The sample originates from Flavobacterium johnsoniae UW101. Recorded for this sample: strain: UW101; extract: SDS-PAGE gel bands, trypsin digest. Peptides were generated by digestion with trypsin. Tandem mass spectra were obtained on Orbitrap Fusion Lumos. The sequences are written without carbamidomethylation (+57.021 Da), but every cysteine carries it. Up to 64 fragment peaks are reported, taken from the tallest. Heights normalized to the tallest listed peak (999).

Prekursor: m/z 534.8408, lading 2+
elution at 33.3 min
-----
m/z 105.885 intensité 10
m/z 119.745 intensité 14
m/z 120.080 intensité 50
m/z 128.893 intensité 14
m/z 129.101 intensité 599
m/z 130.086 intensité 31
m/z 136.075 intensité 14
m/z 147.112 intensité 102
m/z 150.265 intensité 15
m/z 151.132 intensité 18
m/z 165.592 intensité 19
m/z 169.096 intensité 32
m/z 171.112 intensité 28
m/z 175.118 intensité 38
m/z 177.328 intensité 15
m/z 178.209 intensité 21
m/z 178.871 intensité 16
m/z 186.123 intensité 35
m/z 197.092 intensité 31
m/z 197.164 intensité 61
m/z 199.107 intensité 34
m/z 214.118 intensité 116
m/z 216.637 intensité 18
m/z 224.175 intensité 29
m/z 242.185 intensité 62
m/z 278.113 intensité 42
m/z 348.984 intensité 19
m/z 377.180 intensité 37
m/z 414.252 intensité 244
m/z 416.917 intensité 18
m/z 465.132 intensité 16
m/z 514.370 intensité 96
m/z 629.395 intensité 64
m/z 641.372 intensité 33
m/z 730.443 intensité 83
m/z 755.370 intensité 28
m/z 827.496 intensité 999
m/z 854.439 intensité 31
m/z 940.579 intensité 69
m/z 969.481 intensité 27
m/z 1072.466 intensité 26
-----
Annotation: {"y_1 +R": 175.118, "y_4 +ILI": 514.370, "y_5 +D": 629.395, "y_6 +T": 730.443, "y_7 +P": 827.496, "y_7²⁺": 414.252, "y_8 +I": 940.579, "b_2 +KI": 242.185, "b_2-H2O": 224.175, "int(PT-CO)": 171.112, "int(PT)": 199.107}
Top hit: KIPTDILIR 0.99
Mods: none | Chemical formula: C49H89N13O13 | Calculated monoisotopic mass: 1067.6703 Da | Precursor error: -3.0 ppm | Matched intensity: 54% | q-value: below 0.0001 | Source protein: PepSY-associated TM helix domain protein (Fjoh_4040, A5FCM1) | Taxon: Flavobacterium johnsoniae | Observed mass: 1067.667 Da